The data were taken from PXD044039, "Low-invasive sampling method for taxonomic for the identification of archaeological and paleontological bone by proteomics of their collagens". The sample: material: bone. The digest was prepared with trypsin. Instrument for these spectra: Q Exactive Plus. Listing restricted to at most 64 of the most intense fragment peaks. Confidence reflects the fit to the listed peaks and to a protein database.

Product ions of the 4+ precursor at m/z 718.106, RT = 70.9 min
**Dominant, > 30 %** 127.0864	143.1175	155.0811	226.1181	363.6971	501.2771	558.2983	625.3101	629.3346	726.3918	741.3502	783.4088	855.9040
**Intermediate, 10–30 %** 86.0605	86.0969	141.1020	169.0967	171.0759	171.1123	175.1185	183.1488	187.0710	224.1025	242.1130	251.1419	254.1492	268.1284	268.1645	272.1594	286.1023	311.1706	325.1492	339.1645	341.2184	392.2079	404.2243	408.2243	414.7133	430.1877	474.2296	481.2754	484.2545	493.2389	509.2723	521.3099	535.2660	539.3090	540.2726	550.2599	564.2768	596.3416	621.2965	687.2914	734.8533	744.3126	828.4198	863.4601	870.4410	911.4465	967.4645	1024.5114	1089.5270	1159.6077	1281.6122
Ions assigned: -
Candidates: no reliable match